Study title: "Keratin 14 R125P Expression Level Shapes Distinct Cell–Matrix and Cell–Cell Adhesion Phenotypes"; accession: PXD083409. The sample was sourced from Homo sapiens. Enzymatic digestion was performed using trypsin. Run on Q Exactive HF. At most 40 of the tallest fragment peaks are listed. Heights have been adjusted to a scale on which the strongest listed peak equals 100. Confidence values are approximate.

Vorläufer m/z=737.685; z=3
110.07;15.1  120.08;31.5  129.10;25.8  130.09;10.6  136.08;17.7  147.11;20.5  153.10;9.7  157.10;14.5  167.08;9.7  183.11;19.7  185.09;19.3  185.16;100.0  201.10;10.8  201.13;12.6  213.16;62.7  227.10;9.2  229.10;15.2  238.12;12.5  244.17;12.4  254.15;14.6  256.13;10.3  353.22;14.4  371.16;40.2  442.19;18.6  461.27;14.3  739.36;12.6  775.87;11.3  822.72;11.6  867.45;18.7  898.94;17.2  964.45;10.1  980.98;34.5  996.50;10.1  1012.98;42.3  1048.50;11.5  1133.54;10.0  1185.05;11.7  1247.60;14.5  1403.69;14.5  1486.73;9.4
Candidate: DAPMFVM(ox)GVNHEKYDNSLK, fairly high
Modifications: oxidation on M7; Molecular formula: C96H147N25O31S2; Calculated mass: 2210.0136 Da; Cleavages seen: 13 of 18; Protein match: Glyceraldehyde-3-phosphate dehydrogenase (GAPDH, P04406); Cleavage: one end was not made by the enzyme; Order not fixed by the main ion series: F5-V6, G8-V9, Y14-D15, N16-L18
Fragment assignments:
110.07;15.1[imm(H)]  120.08;31.5[imm(F)]  129.10;25.8[y1-H2O+]  130.09;10.6[y1-NH3+]  136.08;17.7[imm(Y)]  147.11;20.5[y1+]  153.10;9.7[none]  157.10;14.5[none]  167.08;9.7[none]  183.11;19.7[none]  185.09;19.3[none]  185.16;100.0[none]  201.10;10.8[none]  201.13;12.6[none]  213.16;62.7[none]  227.10;9.2[none]  229.10;15.2[none]  238.12;12.5[none]  244.17;12.4[none]  254.15;14.6[none]  256.13;10.3[a3+]  353.22;14.4[none]  371.16;40.2[none]  442.19;18.6[none]  461.27;14.3[y4+]  739.36;12.6[y6+]  775.87;11.3[y13++]  822.72;11.6[none]  867.45;18.7[y7+]  898.94;17.2[y15++]  964.45;10.1[y16++]  980.98;34.5[y17-CH4SO++]  996.50;10.1[y8+]  1012.98;42.3[y17++]  1048.50;11.5[y18++]  1133.54;10.0[y9+]  1185.05;11.7[none]  1247.60;14.5[y10+]  1403.69;14.5[y12+]  1486.73;9.4[y13-CH4SO+]